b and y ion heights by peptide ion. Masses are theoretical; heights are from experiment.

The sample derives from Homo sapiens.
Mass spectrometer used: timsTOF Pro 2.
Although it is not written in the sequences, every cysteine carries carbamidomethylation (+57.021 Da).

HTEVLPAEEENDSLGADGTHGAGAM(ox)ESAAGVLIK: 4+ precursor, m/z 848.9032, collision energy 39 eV
```
MZ = 239.114 h = 20 label = b_2
MZ = 260.197 h = 6 label = y_2
MZ = 339.184 h = 15 label = b_6 2+
MZ = 368.156 h = 18 label = b_3
MZ = 373.281 h = 21 label = y_3
MZ = 439.224 h = 35 label = b_8 2+
MZ = 467.225 h = 5 label = b_4
MZ = 472.349 h = 22 label = y_4
MZ = 503.746 h = 29 label = b_9 2+
MZ = 568.267 h = 11 label = b_10 2+
MZ = 580.309 h = 100 label = b_5
MZ = 600.408 h = 28 label = y_6
MZ = 625.288 h = 27 label = b_11 2+
MZ = 671.445 h = 12 label = y_7
MZ = 682.802 h = 27 label = b_12 2+
MZ = 714.369 h = 20 label = y_15 2+
MZ = 726.318 h = 23 label = b_13 2+
MZ = 748.399 h = 10 label = b_7
MZ = 758.477 h = 11 label = y_8
MZ = 782.860 h = 23 label = b_14 2+
MZ = 793.404 h = 12 label = y_17 2+
MZ = 850.917 h = 20 label = y_18 2+
MZ = 877.441 h = 21 label = b_8
MZ = 886.436 h = 20 label = y_19 2+
MZ = 887.520 h = 27 label = y_9
MZ = 914.947 h = 24 label = y_20 2+
MZ = 932.913 h = 5 label = b_18 2+
MZ = 971.489 h = 28 label = y_21 2+
MZ = 1006.484 h = 15 label = b_9
MZ = 1015.005 h = 18 label = y_22 2+
MZ = 1034.555 h = 5 label = y_10
MZ = 1072.518 h = 13 label = y_23 2+
MZ = 1115.996 h = 5 label = b_22 2+
MZ = 1129.540 h = 17 label = y_24 2+
MZ = 1135.527 h = 6 label = b_10
MZ = 1162.614 h = 11 label = y_12
MZ = 1194.061 h = 12 label = y_25 2+
MZ = 1253.543 h = 25 label = b_25 2+
```

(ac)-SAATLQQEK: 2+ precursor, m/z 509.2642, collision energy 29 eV
```
MZ = 272.124 h = 22 label = b_3
MZ = 373.172 h = 14 label = b_4
MZ = 486.256 h = 8 label = b_5
MZ = 532.273 h = 96 label = y_4
MZ = 645.357 h = 100 label = y_5
MZ = 746.404 h = 66 label = y_6
MZ = 817.441 h = 25 label = y_7
MZ = 888.479 h = 5 label = y_8
```

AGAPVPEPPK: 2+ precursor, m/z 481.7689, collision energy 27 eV
```
MZ = 244.166 h = 27 label = y_2
MZ = 297.156 h = 27 label = b_4
MZ = 341.218 h = 100 label = y_3
MZ = 396.224 h = 26 label = b_5
MZ = 470.261 h = 22 label = y_4
MZ = 567.314 h = 60 label = y_5
MZ = 666.382 h = 16 label = y_6
MZ = 763.435 h = 67 label = y_7
MZ = 834.472 h = 22 label = y_8
```

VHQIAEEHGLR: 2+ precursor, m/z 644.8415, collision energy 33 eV
```
MZ = 237.135 h = 32 label = b_2
MZ = 288.203 h = 31 label = y_2
MZ = 365.193 h = 18 label = b_3
MZ = 478.277 h = 100 label = b_4
MZ = 482.283 h = 57 label = y_4
MZ = 549.314 h = 14 label = b_5
MZ = 611.326 h = 45 label = y_5
MZ = 678.357 h = 61 label = b_6
MZ = 740.369 h = 55 label = y_6
MZ = 807.400 h = 64 label = b_7
MZ = 811.406 h = 96 label = y_7
MZ = 924.490 h = 15 label = y_8
MZ = 1052.548 h = 61 label = y_9
MZ = 1114.564 h = 43 label = b_10
```

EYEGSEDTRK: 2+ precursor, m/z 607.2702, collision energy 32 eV
```
MZ = 293.113 h = 32 label = b_2
MZ = 303.214 h = 23 label = y_2
MZ = 404.262 h = 78 label = y_3
MZ = 422.156 h = 18 label = b_3
MZ = 519.289 h = 46 label = y_4
MZ = 648.331 h = 29 label = y_5
MZ = 735.363 h = 31 label = y_6
MZ = 792.385 h = 100 label = y_7
MZ = 810.279 h = 30 label = b_7
MZ = 921.427 h = 70 label = y_8
```